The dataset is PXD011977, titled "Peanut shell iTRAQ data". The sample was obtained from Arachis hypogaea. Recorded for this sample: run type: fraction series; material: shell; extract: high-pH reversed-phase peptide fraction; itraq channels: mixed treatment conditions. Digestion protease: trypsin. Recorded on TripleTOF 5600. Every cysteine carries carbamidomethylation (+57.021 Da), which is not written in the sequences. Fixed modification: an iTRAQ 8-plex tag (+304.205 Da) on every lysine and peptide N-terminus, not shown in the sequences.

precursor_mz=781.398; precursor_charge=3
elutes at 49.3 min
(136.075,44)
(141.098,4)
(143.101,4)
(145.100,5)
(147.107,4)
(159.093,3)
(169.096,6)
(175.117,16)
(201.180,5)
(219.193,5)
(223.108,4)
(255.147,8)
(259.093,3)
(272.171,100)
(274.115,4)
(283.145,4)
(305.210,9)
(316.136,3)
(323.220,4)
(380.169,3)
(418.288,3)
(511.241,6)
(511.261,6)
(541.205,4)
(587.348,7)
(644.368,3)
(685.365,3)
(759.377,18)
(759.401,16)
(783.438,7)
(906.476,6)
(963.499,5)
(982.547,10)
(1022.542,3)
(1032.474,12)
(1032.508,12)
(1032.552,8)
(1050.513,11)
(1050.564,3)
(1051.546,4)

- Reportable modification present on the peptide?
  The answer is no.

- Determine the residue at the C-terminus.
  R (arginine).

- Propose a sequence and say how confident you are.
  PGGAGDFGSYFSLPALNDPR [0.99]

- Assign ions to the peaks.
  175.117: y1, 272.171: y2, 685.365: y6, 982.547: y9, 587.348: b4, 644.368: b5, 759.401: b6, 906.476: b7, 963.499: b8, 1050.513: b9, 255.147: y2-NH3, 1032.508: b9-H2O, 169.096: int PA, 511.261: int YFSL, 136.075: imm(Y)

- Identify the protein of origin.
  Aconitate hydratase (Ahy_Scaffold1g107159, A0A444WUR2), residues 18 to 37.

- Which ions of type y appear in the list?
  y1, y2, y6 and y9.